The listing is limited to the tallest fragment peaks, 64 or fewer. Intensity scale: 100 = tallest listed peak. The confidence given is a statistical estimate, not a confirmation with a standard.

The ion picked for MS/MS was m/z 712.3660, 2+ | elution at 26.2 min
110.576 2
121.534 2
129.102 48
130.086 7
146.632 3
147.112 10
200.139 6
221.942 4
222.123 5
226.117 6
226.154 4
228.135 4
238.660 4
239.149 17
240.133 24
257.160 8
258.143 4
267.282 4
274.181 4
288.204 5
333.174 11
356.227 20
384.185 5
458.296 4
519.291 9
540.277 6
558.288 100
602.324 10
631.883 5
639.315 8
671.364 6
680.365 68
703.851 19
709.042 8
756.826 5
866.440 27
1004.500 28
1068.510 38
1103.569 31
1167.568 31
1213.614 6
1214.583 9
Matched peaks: [(558.288, "y5"), (680.365, "precursor-CH4SO(2+)"), (129.102, "y1-H2O"), (1068.510, "y9"), (1103.569, "y10-CH4SO"), (1167.568, "y10"), (1004.500, "y9-CH4SO"), (866.440, "b7"), (240.133, "b2-NH3"), (356.227, "b3"), (703.851, "precursor-NH3(2+)"), (239.149, "b2-H2O"), (333.174, "y3"), (602.324, "b5-CH4SO"), (147.112, "y1"), (519.291, "b4"), (257.160, "b2"), (639.315, "b11(2+)"), (130.086, "y1-NH3"), (1213.614, "b11-CH4SO"), (200.139, "internal-QV-CO"), (226.117, "internal-PQ"), (540.277, "y5-H2O"), (671.364, "y6"), (228.135, "internal-QV"), (258.143, "y2-H2O")]
Proposed peptide: KQVYM(+15.99)SLPQGEK (confidence 0.99)
Calculated mass: 1422.7177 Da
Share of listed intensity explained: 88%
Organism: Homo sapiens
Observed mass: 1422.717 Da
Order not shown by the fragments: K1-Q2, M5-S6, P8-Q9, G10-E11

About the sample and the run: Organism(s): Homo sapiens. The spectra were recorded with HCD fragmentation.